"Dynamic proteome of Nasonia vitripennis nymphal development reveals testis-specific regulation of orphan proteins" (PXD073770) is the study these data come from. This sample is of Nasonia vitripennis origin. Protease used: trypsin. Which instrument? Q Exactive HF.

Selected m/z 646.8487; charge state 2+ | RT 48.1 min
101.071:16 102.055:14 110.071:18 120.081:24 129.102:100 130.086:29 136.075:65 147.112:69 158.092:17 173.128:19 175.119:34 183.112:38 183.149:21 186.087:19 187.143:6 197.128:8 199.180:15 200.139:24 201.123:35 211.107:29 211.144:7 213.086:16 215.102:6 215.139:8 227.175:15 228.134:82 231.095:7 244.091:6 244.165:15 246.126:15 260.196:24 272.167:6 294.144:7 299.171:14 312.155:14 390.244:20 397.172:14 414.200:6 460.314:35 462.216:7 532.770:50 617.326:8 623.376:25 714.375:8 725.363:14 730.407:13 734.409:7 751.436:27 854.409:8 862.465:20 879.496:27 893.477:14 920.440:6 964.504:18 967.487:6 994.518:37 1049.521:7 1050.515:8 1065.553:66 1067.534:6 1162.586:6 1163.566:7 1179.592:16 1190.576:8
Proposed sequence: LNADQQYSLIK (99%)
Modifications: none
Chemical formula: C57H93N15O19
Error: +4.4 ppm
Bond coverage: 9 of 10
Stretches of unproven order: S8-L9
Fragment ions: 101.071 is imm. Q; 129.102 is y1-H2O; 130.086 is y1-NH3; 136.075 is imm. Y; 147.112 is y1; 158.092 is int. NA-CO; 173.128 is int. SL-CO; 183.112 is int. SL-H2O; 186.087 is int. NA; 199.180 is int. LI-CO; 200.139 is a2; 201.123 is int. SL; 211.107 is b2-NH3; 227.175 is int. LI; 228.134 is b2; 244.091 is int. DQ; 260.196 is y2; 299.171 is b3; 397.172 is b4-NH3; 414.200 is b4; 460.314 is y4; 623.376 is y5; 734.409 is y6-NH3; 751.436 is y6; 862.465 is y7-NH3; 879.496 is y7; 994.518 is y8; 1065.553 is y9; 1179.592 is y10